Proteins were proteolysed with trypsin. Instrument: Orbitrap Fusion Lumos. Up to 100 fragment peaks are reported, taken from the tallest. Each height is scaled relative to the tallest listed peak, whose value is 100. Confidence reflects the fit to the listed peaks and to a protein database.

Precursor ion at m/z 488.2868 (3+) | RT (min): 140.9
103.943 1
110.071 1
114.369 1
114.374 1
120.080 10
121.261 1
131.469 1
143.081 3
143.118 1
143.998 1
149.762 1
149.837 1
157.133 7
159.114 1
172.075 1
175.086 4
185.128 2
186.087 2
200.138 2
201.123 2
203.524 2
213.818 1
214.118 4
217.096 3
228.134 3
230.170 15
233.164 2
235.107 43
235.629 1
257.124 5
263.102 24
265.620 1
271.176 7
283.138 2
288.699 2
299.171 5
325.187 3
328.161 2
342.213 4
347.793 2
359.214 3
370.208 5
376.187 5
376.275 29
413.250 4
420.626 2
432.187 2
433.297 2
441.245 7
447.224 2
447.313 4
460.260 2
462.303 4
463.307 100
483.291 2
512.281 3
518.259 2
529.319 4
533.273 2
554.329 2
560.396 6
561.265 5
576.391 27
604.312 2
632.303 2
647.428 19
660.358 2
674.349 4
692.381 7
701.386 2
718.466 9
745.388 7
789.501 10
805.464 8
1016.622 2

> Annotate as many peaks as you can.
y(1) at 376.275, y(2) at 463.307, y(3) at 576.391, y(3)++ at 288.699, y(4) at 647.428, y(5) at 718.466, y(6) at 789.501, y(9) at 1016.622, b(2) at 263.102, b(3) at 376.187, b(4) at 447.224, b(6) at 561.265, b(7) at 674.349, b(8) at 745.388, a(2) at 235.107, a(6) at 533.273, internal AA at 143.081, internal LA-CO at 157.133, internal LA at 185.128, internal AGG at 186.087, internal IS at 201.123, internal AAA at 214.118, internal GGI at 228.134, internal LAGG at 299.171, imm F at 120.080, tag ion at 230.170

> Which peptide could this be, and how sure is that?
DFLAGGIAAAISK(+229.16)
Est. probability: 0.99

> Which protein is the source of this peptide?
ADP/ATP translocase (A0ABI7VYA8), residues 11 to 23 (shared; other genes: 1).

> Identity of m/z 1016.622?
mz=1016.622; ion=y(9); description=the last 9 residues (GGIAAAISK), charge 1+

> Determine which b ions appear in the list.
b2, b3, b4, b6, b7 and b8.